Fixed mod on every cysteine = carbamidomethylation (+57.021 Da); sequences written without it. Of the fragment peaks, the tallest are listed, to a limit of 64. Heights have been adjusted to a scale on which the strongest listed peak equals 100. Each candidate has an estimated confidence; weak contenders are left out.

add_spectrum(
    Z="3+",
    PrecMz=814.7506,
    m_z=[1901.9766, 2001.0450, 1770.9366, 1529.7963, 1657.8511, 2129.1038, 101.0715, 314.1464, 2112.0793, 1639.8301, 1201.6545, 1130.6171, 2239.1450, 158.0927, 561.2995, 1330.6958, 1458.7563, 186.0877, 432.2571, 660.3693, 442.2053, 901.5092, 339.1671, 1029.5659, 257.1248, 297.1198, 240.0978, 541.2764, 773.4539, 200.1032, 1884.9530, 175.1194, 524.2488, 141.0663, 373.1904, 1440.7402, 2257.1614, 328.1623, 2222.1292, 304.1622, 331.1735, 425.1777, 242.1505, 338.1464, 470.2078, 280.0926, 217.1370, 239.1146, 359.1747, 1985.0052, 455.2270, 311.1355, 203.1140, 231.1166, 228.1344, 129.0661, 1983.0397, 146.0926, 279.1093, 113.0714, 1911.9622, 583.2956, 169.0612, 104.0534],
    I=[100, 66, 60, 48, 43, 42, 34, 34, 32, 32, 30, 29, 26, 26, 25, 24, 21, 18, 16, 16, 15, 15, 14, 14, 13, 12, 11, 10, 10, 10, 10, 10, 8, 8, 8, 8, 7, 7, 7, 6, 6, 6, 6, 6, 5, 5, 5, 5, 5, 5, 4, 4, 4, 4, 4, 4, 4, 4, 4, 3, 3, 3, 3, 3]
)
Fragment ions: 175.1194 y1 +R, 304.1622 y2 +E, 432.2571 y3 +K, 561.2995 y4 +E, 660.3693 y5 +V, 773.4539 y6 +L, 901.5092 y7 +Q, 1029.5659 y8 +Q, 1130.6171 y9 +T, 1201.6545 y10 +A, 1330.6958 y11 +E, 1458.7563 y12 +Q, 1529.7963 y13 +A, 1657.8511 y14 +Q, 1770.9366 y15 +L, 1901.9766 y16 +M, 2001.0450 y17 +V, 2129.1038 y18 +Q, 2257.1614 y19 +Q, 186.0877 b2 +NA, 314.1464 b3 +Q, 442.2053 b4 +Q, 541.2764 b5 +V, 1440.7402 y12-H2O, 1639.8301 y14-H2O, 1884.9530 y16-NH3, 1983.0397 y17-H2O, 2112.0793 y18-NH3, 2239.1450 y19-H2O, 169.0612 b2-NH3, 297.1198 b3-NH3, 425.1777 b4-NH3, 524.2488 b5-NH3, 158.0927 a2, 200.1032 internal AQ, 228.1344 internal QV, 231.1166 internal VM, 242.1505 internal LQ, 257.1248 internal QQ, 328.1623 internal AQQ, 359.1747 internal QVM, 373.1904 internal MLQ, 101.0715 imm. Q, 104.0534 imm. M
Candidates:
1. NAQQVMLQAQEATQQLVEKER	99%
Molecular formula: C101H172N32O36S; Theoretical neutral mass: 2441.2333 Da; Source protein: Kinesin-like protein (Tb10.61.1750, Q388B7); Position in protein: 295-315; Protein's organism: Trypanosoma brucei

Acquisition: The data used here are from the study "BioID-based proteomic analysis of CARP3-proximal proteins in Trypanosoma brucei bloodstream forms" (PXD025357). The sample was taken from Trypanosoma brucei. Conditions of this sample: material: cells; time: bloodstream form. The sample was digested using trypsin. Source instrument: Q Exactive. Processing: isotope clusters collapsed and converted to charge 1; other peaks left as measured.